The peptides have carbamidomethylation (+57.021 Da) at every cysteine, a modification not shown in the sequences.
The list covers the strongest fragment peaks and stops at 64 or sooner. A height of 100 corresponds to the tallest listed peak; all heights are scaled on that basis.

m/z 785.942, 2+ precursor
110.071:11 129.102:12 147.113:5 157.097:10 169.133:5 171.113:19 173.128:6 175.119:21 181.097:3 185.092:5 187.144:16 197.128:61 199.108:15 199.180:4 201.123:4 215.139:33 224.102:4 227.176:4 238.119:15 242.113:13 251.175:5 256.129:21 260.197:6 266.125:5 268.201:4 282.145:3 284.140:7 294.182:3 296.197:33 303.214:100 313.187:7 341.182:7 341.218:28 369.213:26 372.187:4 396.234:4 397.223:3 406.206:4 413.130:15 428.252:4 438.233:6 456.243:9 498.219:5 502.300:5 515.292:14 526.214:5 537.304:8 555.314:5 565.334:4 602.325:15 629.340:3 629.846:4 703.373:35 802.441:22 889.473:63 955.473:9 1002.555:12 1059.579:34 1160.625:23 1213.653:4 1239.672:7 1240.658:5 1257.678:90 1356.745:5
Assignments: 175.119 = y1 +R, 303.214 = y2 +K, 515.292 = y4 +PD, 602.325 = y5 +S, 703.373 = y6 +T, 802.441 = y7 +V, 889.473 = y8 +S, 1002.555 = y9 +L, 1059.579 = y10 +G, 1160.625 = y11 +T, 1257.678 = y12 +P, 629.340 = y12²⁺, 1356.745 = y13 +V, 215.139 = b2 +LT, 1239.672 = y12-H2O, 1240.658 = y12-NH3, 197.128 = b2-H2O, 296.197 = b3-H2O, 187.144 = a2, 157.097 = int. SP-CO, 171.113 = int. GL, 173.128 = int. TV-CO, 181.097 = int. PT-H2O, 185.092 = int. SP, 199.108 = int. PT, 201.123 = int. TV, 238.119 = int. PTG-H2O, 256.129 = int. PTG, 341.182 = int. PDK, 369.213 = int. PTGL, 456.243 = int. PTGLS, 555.314 = int. PTGLSV, 629.846 = y12²⁺ 13C
Best match: LTVPTGLSVTSPDKR (99%)
Mods: none; Calculated monoisotopic mass: 1569.8726 Da; Cleavages seen: 12 of 14; Protein's organism: Homo sapiens; Measured neutral mass: 1569.869 Da

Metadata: The biological source of the sample is Homo sapiens. The sample: clinical group: histologically normal; time: adult; material: heart; extract: basic reversed-phase peptide fractionation; method: basic reversed-phase fractionation, LTQ Orbitrap Elite; fraction: 20. Proteins were cut into peptides with trypsin. Fragmentation type: HCD.